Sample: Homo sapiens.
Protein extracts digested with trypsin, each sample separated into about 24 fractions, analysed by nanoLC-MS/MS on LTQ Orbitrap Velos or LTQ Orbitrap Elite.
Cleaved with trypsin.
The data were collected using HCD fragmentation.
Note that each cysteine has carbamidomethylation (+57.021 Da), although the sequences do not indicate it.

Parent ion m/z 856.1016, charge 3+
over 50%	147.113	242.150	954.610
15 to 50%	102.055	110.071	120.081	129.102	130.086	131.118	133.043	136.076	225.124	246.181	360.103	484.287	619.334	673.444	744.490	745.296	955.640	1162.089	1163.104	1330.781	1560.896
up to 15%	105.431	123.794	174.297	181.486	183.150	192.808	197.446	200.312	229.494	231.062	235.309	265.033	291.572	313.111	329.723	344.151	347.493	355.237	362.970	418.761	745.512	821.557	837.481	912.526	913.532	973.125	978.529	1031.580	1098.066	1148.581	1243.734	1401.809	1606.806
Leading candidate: LQLEYCSLSAASCEPLASVLRAK
Assignment confidence: toss-up
Measured neutral mass: 2565.283 Da
Annotation: b2 at 242.150, y1 at 147.113, y9 at 954.610, Y immonium at 136.076, y21^2+ at 1163.104, E immonium at 102.055, y1-NH3 at 130.086, y1-H2O at 129.102, C(cam) immonium at 133.043, b2-NH3 at 225.124, y6 at 673.444, b3 at 355.237